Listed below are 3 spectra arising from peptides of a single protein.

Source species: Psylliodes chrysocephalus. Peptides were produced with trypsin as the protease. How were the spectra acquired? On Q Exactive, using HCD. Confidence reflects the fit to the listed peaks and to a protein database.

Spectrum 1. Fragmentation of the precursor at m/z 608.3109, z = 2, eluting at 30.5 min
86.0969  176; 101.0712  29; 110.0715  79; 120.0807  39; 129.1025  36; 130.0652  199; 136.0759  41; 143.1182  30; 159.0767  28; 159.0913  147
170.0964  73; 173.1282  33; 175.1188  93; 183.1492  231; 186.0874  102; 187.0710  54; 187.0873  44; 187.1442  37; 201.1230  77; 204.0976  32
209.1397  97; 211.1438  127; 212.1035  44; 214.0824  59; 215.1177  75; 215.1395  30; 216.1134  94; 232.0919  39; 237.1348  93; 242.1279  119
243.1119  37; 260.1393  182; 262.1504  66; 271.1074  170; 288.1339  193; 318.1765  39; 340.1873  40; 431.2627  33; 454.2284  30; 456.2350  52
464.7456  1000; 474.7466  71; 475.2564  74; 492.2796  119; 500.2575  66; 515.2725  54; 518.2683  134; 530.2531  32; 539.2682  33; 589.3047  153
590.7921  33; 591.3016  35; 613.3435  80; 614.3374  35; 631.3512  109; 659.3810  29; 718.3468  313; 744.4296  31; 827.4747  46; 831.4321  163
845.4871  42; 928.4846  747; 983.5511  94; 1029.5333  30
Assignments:
175.1188: y_1+ +R
262.1504: y_2+ +S
589.3047: y_5+ +NNV
718.3468: y_6+ +E
831.4321: y_7+ +L
928.4846: y_8+ +P
464.7456: y_8++
1029.5333: y_9+ +T
515.2725: y_9++
288.1339: b_2+ +WT
456.2350: y_8-NH3++
260.1393: a_2+
183.1492: int(PL-CO)
211.1438: int(PL)
340.1873: int(PLE)
454.2284: int(PLEN)
86.0969: immonium L/I
159.0913: immonium W
Leading candidate: WTPLENNVSR
Confidence: very high, 99%

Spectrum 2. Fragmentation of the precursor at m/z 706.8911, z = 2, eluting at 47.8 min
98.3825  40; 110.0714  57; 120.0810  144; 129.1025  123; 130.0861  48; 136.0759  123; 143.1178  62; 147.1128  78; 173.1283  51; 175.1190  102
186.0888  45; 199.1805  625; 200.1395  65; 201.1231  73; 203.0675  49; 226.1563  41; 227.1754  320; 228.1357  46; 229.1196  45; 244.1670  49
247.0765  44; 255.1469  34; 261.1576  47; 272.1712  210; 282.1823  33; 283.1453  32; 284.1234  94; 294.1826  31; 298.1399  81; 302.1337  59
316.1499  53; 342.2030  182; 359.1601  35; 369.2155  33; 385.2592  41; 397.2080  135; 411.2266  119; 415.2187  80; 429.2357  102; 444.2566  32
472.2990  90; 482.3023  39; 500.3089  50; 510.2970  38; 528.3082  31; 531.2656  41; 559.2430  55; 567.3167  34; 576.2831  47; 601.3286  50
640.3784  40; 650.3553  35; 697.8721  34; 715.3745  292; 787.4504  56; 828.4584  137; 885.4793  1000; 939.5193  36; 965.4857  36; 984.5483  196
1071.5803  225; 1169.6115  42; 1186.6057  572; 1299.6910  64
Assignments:
175.1190: y_1+ +R
272.1712: y_2+ +P
385.2592: y_3+ +L
601.3286: y_5+ +ES
715.3745: y_6+ +N
828.4584: y_7+ +I
885.4793: y_8+ +G
984.5483: y_9+ +V
1071.5803: y_10+ +S
1186.6057: y_11+ +D
1299.6910: y_12+ +L
650.3553: y_12++
227.1754: b_2+ +IL
342.2030: b_3+ +D
429.2357: b_4+ +S
528.3082: b_5+ +V
255.1469: y_2-NH3+
411.2266: b_4-H2O+
510.2970: b_5-H2O+
567.3167: b_6-H2O+
199.1805: a_2+
500.3089: a_5+
173.1283: int(SL-CO)
200.1395: int(IN-CO)
201.1231: int(SL)
203.0675: int(DS)
228.1357: int(IN)
229.1196: int(LD)
284.1234: int(DSV-H2O)
298.1399: int(LDS-H2O)
302.1337: int(DSV)
316.1499: int(LDS)
415.2187: int(LDSV)
Leading candidate: ILDSVGINESLPR
Confidence: very high, 99%

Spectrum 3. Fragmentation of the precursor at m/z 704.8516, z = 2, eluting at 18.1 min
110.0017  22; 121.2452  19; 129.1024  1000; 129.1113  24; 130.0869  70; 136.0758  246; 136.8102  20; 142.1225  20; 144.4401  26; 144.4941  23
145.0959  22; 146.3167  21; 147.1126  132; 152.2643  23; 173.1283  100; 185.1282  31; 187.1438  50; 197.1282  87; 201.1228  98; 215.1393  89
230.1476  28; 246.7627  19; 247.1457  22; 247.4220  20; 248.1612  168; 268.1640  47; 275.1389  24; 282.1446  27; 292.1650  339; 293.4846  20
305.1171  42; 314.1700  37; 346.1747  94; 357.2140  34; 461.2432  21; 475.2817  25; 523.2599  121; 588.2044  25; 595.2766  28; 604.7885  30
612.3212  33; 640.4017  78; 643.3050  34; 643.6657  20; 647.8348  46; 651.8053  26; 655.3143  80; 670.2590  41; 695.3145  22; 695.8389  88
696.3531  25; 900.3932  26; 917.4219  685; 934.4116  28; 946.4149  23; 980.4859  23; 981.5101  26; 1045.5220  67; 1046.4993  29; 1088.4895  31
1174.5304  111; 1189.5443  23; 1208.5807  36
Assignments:
147.1126: y_1+ +K
248.1612: y_2+ +T
475.2817: y_4+ +NL
917.4219: y_8+
1045.5220: y_9+ +K
523.2599: y_9++
1208.5807: y_10+ +Y
604.7885: y_10++
655.3143: y_11++ +T
201.1228: b_2+ +VT
934.4116: b_8+
129.1024: y_1-H2O+
130.0869: y_1-NH3+
230.1476: y_2-H2O+
900.3932: y_8-NH3+
346.1747: b_3-H2O+
173.1283: a_2+
695.8389: parent-H2O++
187.1438: int(LT-CO)
197.1282: int(LT-H2O)
215.1393: int(LT)
292.1650: int(YK)
136.0758: immonium Y
Leading candidate: VTYKPDDDNLTK
Confidence: very high, 99%

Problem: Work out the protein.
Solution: Uncharacterized protein (PSYICH_LOCUS12260, A0A9P0GKL5).

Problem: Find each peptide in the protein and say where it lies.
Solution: ILDSVGINESLPR (169-181), VTYKPDDDNLTK (197-208), WTPLENNVSR (209-218).

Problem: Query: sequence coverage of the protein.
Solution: Residues covered: 35; residues in the protein: 312; coverage: 11%.